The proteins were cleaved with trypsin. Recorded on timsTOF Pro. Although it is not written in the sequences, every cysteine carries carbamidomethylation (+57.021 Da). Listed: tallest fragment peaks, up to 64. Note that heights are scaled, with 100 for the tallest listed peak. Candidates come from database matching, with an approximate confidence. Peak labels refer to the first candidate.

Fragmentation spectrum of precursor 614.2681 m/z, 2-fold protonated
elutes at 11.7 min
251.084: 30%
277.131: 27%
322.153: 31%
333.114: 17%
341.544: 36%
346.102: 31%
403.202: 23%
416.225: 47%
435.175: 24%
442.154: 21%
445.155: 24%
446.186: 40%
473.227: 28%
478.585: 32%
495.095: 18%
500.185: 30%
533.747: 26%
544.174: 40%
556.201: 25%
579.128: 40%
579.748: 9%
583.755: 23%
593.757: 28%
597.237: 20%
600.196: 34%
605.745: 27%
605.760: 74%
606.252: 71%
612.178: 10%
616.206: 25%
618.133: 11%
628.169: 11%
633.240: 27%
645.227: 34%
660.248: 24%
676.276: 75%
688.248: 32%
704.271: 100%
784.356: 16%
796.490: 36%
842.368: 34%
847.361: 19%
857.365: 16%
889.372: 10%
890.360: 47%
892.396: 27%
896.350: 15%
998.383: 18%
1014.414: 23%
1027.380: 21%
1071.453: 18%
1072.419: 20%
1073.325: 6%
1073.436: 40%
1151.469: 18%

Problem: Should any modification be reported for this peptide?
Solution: No, there is none to report.

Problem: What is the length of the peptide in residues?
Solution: Residue count: 10.

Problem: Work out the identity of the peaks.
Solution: 842.37 [y6], 1014.41 [y8], 633.24 [b6], 704.27 [b7], 890.36 [b8], 616.21 [b6-NH3], 605.76 [parent-NH3++]

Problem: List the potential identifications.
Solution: RGDGSCAWYR, probability 98%

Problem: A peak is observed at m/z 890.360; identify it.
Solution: That's b8 at m/z 890.360, in other words the first 8 residues (RGDGSCAW), charge 1+.

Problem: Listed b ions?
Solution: b6, b7 and b8.